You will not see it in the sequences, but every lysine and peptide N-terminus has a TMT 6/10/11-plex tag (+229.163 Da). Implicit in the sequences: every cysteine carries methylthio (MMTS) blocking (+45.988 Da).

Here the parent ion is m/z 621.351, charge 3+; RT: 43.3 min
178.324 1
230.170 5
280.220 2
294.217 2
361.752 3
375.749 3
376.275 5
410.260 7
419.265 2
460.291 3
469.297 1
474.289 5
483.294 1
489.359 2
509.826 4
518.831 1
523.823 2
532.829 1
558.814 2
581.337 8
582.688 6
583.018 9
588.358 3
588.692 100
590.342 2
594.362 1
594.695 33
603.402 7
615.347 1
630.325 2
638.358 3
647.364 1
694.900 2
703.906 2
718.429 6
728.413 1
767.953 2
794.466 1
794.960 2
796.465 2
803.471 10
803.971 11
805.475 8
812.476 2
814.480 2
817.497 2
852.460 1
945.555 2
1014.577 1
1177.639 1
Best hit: KYS[Phospho]QVDNLK - 0.99
Modifications: phosphorylation on S3 | Chemical formula: C72[13C]12H140N16[15N]3O25P | Bonds covered: 8 of 8 | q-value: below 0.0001 | Organism: Mus musculus | Observed mass: 1861.031 Da
Assignments: intact tag 230.170 | b1++ 294.217 | b2++ 375.749 | y1 376.275 | b3-H3PO4++ 410.260 | b4-H3PO4++ 474.289 | y2 489.359 | b5-H3PO4++ 523.823 | b6-H3PO4++ 581.337 | parent-H3PO4+++ 588.692 | y3 603.402 | parent-H2O+++ 615.347 | b6++ 630.325 | b7-H3PO4++ 638.358 | b8-H3PO4++ 694.900 | y4 718.429 | y5 817.497 | y6 945.555 | y7-H3PO4 1014.577 | y8-H3PO4 1177.639

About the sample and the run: The biological source of the sample is Mus musculus. The digest was prepared with trypsin. What were the spectra measured on? Orbitrap Fusion Lumos.